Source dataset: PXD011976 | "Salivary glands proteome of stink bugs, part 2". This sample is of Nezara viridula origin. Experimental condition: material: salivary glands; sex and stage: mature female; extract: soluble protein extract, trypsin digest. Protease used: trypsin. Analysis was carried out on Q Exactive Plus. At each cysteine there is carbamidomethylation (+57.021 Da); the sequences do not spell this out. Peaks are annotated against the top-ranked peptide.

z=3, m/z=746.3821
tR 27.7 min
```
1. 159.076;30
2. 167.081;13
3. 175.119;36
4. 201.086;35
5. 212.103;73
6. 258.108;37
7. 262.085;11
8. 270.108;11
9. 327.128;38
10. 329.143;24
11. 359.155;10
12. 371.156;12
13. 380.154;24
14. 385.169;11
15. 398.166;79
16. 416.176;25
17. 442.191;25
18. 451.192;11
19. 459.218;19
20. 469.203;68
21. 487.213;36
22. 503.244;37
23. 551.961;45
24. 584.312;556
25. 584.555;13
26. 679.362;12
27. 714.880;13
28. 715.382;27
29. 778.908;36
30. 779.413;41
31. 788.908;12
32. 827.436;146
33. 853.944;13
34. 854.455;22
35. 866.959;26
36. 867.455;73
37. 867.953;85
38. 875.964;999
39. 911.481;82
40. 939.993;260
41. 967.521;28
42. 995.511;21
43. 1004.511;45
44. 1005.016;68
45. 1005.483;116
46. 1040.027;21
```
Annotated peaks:
- 175.119: y1 +R
- 967.521: y9
- 679.362: y12²⁺ +YAR
- 714.880: y13²⁺ +A
- 778.908: y15²⁺ +GA
- 827.436: y16²⁺ +P
- 875.964: y17²⁺ +P
- 911.481: y18²⁺ +A
- 939.993: y19²⁺ +G
- 1004.511: y20²⁺ +E
- 1040.027: y21²⁺ +A
- 159.076: b2 +AS
- 359.155: b4 +AE
- 416.176: b5 +G
- 487.213: b6 +A
- 866.959: y17-H2O²⁺
- 867.455: y17-NH3²⁺
- 995.511: y20-H2O²⁺
- 212.103: b3-H2O
- 398.166: b5-H2O
- 469.203: b6-H2O
- 459.218: a6
- 201.086: int(AE)
- 258.108: int(AEG)
- 329.143: int(AEGA)
- 779.413: y15²⁺ iso1
- 867.953: y17-NH3²⁺ iso1
- 1005.016: y20²⁺ iso1
Candidate: ASAEGAPPGAAYARPPSLATPER (confident, 99%)
Mass error: +0.4 ppm
Share of listed intensity explained: 71%
Backbone bonds with an ion: 11 of 22
Taxon: Nezara viridula
Precursor neutral mass: 2236.124 Da